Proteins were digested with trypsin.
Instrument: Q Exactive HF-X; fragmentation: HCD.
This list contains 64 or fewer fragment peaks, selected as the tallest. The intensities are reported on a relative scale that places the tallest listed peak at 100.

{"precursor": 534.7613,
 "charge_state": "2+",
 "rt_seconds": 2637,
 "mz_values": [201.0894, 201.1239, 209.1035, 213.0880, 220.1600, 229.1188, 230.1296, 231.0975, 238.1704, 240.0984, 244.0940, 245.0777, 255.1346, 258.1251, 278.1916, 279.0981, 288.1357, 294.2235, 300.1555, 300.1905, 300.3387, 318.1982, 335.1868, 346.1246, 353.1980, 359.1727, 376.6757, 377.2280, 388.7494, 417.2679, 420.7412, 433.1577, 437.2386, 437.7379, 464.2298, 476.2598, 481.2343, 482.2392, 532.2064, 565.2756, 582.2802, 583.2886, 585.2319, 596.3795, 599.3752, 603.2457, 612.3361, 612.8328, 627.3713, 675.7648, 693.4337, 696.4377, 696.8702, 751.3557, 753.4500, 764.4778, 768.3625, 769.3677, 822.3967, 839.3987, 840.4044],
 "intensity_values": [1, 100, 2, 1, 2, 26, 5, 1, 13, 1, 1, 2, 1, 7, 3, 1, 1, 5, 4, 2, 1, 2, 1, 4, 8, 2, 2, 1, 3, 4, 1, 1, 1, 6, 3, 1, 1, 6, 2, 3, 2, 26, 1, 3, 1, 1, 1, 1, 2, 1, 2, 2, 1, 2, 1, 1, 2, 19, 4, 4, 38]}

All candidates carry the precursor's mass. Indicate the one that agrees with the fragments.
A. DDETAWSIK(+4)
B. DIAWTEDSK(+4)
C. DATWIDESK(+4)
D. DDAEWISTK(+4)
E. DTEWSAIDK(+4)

Select B (DIAWTEDSK(+4)).

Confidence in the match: 0.99
Matched peaks:
201.1239  a2
840.4044  y7
229.1188  b2
583.2886  y5
769.3677  y6
238.1704  y2
353.1980  y3
258.1251  int. AW
482.2392  y4
230.1296  int. AW-28
300.1555  b3
346.1246  int. TED
822.3967  y7-18
464.2298  y4-18
565.2756  y5-18
751.3557  y6-18
220.1600  y2-18
532.2064  int. WTED
359.1727  int. AWT
376.6757  y6-17(2+)
245.0777  int. ED
433.1577  int. TEDS
231.0975  int. TE
288.1357  int. WT
335.1868  y3-18
213.0880  int. TE-18